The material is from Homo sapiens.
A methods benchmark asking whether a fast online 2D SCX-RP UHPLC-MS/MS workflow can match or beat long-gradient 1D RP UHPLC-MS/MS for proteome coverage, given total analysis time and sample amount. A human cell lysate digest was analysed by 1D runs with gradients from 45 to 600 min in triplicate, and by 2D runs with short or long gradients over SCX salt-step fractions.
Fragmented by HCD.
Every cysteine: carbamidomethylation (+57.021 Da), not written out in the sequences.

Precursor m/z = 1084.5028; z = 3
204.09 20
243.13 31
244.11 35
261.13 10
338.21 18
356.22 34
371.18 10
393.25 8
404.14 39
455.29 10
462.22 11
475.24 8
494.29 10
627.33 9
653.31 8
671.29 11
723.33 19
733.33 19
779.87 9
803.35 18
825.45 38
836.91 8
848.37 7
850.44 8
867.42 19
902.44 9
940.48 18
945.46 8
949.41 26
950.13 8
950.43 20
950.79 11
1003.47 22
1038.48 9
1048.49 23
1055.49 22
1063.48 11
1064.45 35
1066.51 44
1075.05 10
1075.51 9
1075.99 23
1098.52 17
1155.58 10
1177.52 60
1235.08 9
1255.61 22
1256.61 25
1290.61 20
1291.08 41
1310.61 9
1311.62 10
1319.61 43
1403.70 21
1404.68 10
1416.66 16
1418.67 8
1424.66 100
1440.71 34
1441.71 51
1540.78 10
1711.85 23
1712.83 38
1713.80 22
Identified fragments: y4 at 462.22, y7 +EAA at 733.33, y8 +D at 848.37, y9 +T at 949.41, y10 +D at 1064.45, y11 +I at 1177.52, y12 +I at 1290.61, y13 +L at 1403.70, y20²⁺ at 1098.52, y23²⁺ +PQC at 1291.08, y24²⁺ +G at 1319.61, y26²⁺ +PL at 1424.66, b2 +GW at 244.11, b3 +C at 404.14, b6 +PLG at 671.29, y24-H2O²⁺ at 1310.61, internal CPL at 371.18, internal IDLI at 455.29, internal PLGPQC at 653.31
Candidates, best first: {"GWCPLGPQCPQSHDIDLIIDTDEAAAEDK": "90%"}
Elemental formula: C138H211N37O50S2 | Calculated mass: 3250.4547 Da | Explained intensity: 39% | Backbone bonds with an ion: 13 of 28 | From protein: Target of EGR1 protein 1 (TOE1, Q96GM8) | Order not fixed by the main ion series: G1-W2, P4-L5, P7-C9, P10-D16, E23-A25, A26-K29